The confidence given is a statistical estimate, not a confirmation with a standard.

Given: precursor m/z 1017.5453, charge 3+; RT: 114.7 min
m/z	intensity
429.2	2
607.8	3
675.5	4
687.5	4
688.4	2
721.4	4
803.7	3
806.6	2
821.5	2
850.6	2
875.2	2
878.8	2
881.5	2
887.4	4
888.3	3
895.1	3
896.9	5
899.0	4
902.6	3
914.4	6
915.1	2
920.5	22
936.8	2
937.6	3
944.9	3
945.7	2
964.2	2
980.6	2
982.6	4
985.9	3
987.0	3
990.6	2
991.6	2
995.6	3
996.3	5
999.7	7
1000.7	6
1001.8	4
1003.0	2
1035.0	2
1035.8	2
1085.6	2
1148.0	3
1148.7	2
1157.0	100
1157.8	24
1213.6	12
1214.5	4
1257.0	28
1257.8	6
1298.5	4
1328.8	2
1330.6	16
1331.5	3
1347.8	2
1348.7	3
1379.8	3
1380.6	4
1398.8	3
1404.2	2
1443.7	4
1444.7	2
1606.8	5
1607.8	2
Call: YEVM[Oxidation]SIPTLIVFKDGQPVDKVVGFQPK (high, 99%)
Modified residues: oxidation on M4
Precursor mass error: -1.9 ppm
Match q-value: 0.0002
Measured neutral mass: 3049.614 Da
Residues the ladder does not order: Y1-E2, S5-I6, P7-T8, L9-V11, K13-D14, G15-Q16, P17-D19, K20-V21, V22-K27
Peaks accounted for:
429.2	2	unknown
607.8	3	unknown
675.5	4	y6
687.5	4	unknown
688.4	2	unknown
721.4	4	b6-H2O
803.7	3	unknown
806.6	2	unknown
821.5	2	y15^2
850.6	2	unknown
875.2	2	unknown
878.8	2	unknown
881.5	2	unknown
887.4	4	unknown
888.3	3	unknown
895.1	3	y16^2
896.9	5	unknown
899.0	4	unknown
902.6	3	y8
914.4	6	unknown
915.1	2	unknown
920.5	22	y25^3
936.8	2	unknown
937.6	3	b8
944.9	3	unknown
945.7	2	unknown
964.2	2	unknown
980.6	2	unknown
982.6	4	unknown
985.9	3	unknown
987.0	3	unknown
990.6	2	unknown
991.6	2	unknown
995.6	3	unknown
996.3	5	unknown
999.7	7	unknown
1000.7	6	unknown
1001.8	4	unknown
1003.0	2	unknown
1035.0	2	unknown
1035.8	2	unknown
1085.6	2	unknown
1148.0	3	unknown
1148.7	2	unknown
1157.0	100	y21^2
1157.8	24	unknown
1213.6	12	y11
1214.5	4	y11 13C
1257.0	28	y23^2
1257.8	6	unknown
1298.5	4	unknown
1328.8	2	unknown
1330.6	16	y24^2
1331.5	3	unknown
1347.8	2	unknown
1348.7	3	unknown
1379.8	3	y25^2
1380.6	4	unknown
1398.8	3	y13
1404.2	2	unknown
1443.7	4	unknown
1444.7	2	unknown
1606.8	5	unknown
1607.8	2	unknown

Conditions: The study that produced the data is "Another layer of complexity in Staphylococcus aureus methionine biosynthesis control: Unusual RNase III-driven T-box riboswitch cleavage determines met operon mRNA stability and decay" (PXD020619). Sample: Staphylococcus aureus subsp. aureus str. Newman. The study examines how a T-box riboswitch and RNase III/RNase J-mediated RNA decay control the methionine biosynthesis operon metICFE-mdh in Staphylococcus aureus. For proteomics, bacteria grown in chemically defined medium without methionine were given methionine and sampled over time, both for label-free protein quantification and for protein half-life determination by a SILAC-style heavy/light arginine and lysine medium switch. The protease here was trypsin. Fragmentation by CID. Expect fragment mass errors of up to 0.5 m/z.